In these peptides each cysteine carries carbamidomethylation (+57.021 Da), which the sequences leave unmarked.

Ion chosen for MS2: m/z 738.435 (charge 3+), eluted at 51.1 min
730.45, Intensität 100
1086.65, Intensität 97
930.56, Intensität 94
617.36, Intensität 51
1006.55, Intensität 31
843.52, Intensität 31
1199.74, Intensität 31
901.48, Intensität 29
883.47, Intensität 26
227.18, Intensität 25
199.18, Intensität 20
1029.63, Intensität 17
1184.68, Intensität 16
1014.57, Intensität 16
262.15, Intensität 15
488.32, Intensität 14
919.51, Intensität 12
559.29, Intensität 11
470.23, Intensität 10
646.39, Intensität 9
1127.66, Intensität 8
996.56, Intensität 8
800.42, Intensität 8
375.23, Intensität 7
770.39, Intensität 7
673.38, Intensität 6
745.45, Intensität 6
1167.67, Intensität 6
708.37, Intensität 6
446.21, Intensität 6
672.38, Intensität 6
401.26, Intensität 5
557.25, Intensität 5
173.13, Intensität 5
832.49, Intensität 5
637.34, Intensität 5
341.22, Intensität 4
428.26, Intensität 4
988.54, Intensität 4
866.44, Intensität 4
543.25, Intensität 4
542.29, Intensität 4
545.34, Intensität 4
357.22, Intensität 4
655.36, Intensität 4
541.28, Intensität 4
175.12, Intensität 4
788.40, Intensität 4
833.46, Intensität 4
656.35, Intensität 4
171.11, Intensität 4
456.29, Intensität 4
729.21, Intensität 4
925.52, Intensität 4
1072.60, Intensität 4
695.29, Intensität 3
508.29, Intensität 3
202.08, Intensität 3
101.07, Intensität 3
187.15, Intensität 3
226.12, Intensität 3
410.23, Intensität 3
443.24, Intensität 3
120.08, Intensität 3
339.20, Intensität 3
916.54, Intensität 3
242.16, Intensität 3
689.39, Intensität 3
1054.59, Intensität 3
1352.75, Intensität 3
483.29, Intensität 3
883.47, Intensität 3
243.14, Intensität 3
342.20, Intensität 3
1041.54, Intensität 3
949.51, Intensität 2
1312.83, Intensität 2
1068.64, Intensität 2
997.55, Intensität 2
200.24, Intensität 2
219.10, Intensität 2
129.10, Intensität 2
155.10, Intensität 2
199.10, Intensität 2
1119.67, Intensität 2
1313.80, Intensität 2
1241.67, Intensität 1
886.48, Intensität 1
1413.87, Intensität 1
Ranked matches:
* IINSMLQTLLGVSLIEILSR [near certain]
Chemical formula: C99H177N25O29S
Monoisotopic mass: 2212.2865 Da
Matched intensity: 71%
Backbone bonds with an ion: 17 of 19
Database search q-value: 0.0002
Observed mass: 2212.283 Da
Peak assignments: 175.12: y1 | 262.15: y2 | 375.23: y3 | 488.32: y4 | 617.36: y5 | 730.45: y6 | 843.52: y7 | 930.56: y8 | 1029.63: y9 | 1086.65: y10 | 1199.74: y11 | 1312.83: y12 | 1413.87: y13 | 227.18: b2 | 341.22: b3 | 559.29: b5 | 672.38: b6 | 800.42: b7 | 901.48: b8 | 1014.57: b9 | 1127.66: b10 | 1184.68: b11 | 1068.64: y10-H2O | 410.23: b4-H2O | 541.28: b5-H2O | 655.36: b6-NH3 | 883.47: b8-H2O | 996.56: b9-H2O | 997.55: b9-NH3 | 1352.75: b13-H2O | 199.18: a2 | 202.08: internal NS | 446.21: internal INSM | 456.29: internal LQTL

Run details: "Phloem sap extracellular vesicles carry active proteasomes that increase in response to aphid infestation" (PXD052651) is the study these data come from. Species: Cucumis melo var. momordica. Sample conditions: material: phloem sap extracellular vesicles. Digestion protease: trypsin. Acquisition was done on TripleTOF 5600.